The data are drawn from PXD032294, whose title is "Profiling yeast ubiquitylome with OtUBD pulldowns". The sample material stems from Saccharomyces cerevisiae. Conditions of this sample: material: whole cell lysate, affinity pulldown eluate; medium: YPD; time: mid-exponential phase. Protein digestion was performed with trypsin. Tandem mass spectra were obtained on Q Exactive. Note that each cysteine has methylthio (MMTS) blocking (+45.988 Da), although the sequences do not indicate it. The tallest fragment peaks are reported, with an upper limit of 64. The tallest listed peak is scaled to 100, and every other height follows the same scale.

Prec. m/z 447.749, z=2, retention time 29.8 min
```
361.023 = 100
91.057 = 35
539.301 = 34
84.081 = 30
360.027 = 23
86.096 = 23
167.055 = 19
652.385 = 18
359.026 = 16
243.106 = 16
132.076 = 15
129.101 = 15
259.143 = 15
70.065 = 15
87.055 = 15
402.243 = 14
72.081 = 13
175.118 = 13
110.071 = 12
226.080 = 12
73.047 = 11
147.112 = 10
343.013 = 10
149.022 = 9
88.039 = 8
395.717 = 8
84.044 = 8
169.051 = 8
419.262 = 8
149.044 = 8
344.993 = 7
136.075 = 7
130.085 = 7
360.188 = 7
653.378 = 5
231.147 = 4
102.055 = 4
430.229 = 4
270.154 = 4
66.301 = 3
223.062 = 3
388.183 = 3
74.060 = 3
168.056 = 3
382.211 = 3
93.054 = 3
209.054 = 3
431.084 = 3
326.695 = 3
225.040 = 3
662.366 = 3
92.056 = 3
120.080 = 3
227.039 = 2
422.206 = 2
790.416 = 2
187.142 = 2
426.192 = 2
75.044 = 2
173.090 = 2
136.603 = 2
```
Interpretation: NQLHNLR (prob. 90%)
Chemical formula: C37H63N15O11
Explained intensity: 27%
Protein match: Initiation-specific alpha-1,6-mannosyltransferase (OCH1, P31755)
Organism: Saccharomyces cerevisiae
Stretches of unproven order: N1-Q2, N5-L6
What each peak is: 175.118 [y1], 402.243 [y3], 539.301 [y4], 270.154 [y4²⁺], 652.385 [y5], 326.695 [y5²⁺], 243.106 [b2], 382.211 [y6-NH3²⁺], 226.080 [b2-NH3], 87.055 [a1], 84.044 [immonium Q-NH3], 86.096 [immonium L/I], 110.071 [immonium H]